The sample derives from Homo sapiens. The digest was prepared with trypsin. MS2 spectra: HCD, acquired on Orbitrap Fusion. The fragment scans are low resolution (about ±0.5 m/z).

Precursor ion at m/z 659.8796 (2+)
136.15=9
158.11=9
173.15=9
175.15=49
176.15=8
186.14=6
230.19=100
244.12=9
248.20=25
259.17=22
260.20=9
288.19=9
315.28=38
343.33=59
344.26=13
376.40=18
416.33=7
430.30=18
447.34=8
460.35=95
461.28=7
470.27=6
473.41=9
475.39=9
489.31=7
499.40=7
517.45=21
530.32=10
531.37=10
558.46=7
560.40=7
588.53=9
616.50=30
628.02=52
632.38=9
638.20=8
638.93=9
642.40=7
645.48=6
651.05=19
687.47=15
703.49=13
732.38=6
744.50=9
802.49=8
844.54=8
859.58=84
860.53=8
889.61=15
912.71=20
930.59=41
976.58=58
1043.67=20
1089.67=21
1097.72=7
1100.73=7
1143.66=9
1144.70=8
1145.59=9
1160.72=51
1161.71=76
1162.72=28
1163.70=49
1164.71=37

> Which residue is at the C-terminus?
It is arginine (R).

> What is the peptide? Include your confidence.
(tmt)-LSSVAGDALTR
Confidence in the match: near certain, 99%
Not ruled out: none close

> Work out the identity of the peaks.
| m/z | ion |
|---|---|
| 158.11 | y1-NH3 |
| 175.15 | y1 |
| 259.17 | y2-NH3 |
| 288.19 | y5++ |
| 315.28 | a1 |
| 343.33 | b1 |
| 430.30 | b2 |
| 460.35 | y4 |
| 461.28 | y4 isotope |
| 499.40 | b3-H2O |
| 517.45 | b3 |
| 558.46 | y5-NH3 |
| 588.53 | a4 |
| 616.50 | b4 |
| 632.38 | y6 |
| 651.05 | precursor-H2O++ |
| 687.47 | b5 |
| 703.49 | y7 |
| 744.50 | b6 |
| 802.49 | y8 |
| 859.58 | b7 |
| 860.53 | b7 isotope |
| 889.61 | y9 |
| 930.59 | b8 |
| 976.58 | y10 |
| 1043.67 | b9 |

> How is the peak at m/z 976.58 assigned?
That's y10 at m/z 976.58, in other words the last 10 residues (SSVAGDALTR), charge 1+.

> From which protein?
Stalled ribosome sensor GCN1 (GCN1, Q92616), residues 2097 to 2107.

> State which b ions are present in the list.
b1, b2, b3, b4, b5, b6, b7, b8 and b9.